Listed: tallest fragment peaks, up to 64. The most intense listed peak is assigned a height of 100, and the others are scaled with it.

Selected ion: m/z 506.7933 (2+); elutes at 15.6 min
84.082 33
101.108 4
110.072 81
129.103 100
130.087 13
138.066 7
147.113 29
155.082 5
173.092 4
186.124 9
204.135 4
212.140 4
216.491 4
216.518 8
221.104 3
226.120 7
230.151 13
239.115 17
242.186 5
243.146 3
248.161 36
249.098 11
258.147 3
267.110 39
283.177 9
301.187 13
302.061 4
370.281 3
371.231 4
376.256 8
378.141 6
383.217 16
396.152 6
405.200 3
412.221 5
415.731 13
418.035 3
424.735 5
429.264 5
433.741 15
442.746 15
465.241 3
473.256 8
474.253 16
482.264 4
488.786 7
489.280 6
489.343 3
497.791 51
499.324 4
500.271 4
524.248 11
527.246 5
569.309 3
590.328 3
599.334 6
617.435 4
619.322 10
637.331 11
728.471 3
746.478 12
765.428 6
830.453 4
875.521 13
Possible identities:
1) HEEKLKTK (0.99)
Modified residues: none; Chemical formula: C44H77N13O14; Calculated monoisotopic mass: 1011.5713 Da; Mass error: +0.7 ppm; Matched intensity: 76%; Bond coverage: 7 of 7; Taxon: Mus musculus
Fragment assignments:
84.082: immonium K-NH3
101.108: immonium K
110.072: immonium H
129.103: y1-H2O
130.087: y1-NH3
147.113: y1
230.151: y2-H2O
239.115: a2
242.186: int(KL)
248.161: y2
249.098: b2-H2O
258.147: int(EK)
267.110: b2
370.281: int(KLK)
371.231: int(EKL)
376.256: y3
378.141: b3-H2O
383.217: b6 2+
396.152: b3
424.735: b7-H2O 2+
429.264: y7-H2O 2+
433.741: b7 2+
489.343: y4
497.791: prec-H2O 2+
499.324: int(EKLK)
500.271: int(EEKL)
524.248: b4
617.435: y5
619.322: b5-H2O
637.331: b5
728.471: y6-H2O
746.478: y6
765.428: b6
875.521: y7

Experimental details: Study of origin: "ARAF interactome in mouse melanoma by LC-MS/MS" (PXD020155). Organism: Mus musculus. The sample: strain: NRAS-mutated mouse melanoma cells; material: cultured melanoma cells; medium: HAM F-12 with 10% fetal bovine serum; extract: anti-ARAF immunoprecipitation, on-bead tryptic digest. Enzymatic digestion was performed using trypsin. Data were collected with HCD fragmentation on Q Exactive HF-X.